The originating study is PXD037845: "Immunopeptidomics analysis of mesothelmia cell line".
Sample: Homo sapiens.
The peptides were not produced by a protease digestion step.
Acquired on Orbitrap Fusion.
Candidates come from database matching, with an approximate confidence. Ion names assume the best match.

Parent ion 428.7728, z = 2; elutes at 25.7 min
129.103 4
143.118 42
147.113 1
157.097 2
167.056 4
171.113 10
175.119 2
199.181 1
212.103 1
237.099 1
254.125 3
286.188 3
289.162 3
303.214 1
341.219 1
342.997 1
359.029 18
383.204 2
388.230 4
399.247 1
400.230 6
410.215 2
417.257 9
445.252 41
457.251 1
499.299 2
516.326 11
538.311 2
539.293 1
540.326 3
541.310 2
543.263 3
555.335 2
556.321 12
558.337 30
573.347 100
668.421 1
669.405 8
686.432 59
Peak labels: 147.11 is y1; 303.21 is y2; 417.26 is y3; 516.33 is y4; 573.35 is y5; 686.43 is y6; 171.11 is b2; 341.22 is b4; 129.10 is y1-H2O; 286.19 is y2-NH3; 399.25 is y3-H2O; 400.23 is y3-NH3; 499.30 is y4-NH3; 556.32 is y5-NH3; 669.41 is y6-NH3; 143.12 is a2; 157.10 is internal GV
Sequence: GIIGVNRK (prob. 0.99)
Modifications: none
Calculated monoisotopic mass: 855.5290 Da
Mass error: +2.3 ppm
Intensity explained: 68%
Bond coverage: 6 of 7
Protein match: Clathrin heavy chain 1 (CLTC, Q00610)
Precursor neutral mass: 855.531 Da
Order not fixed by the main ion series: G1-I2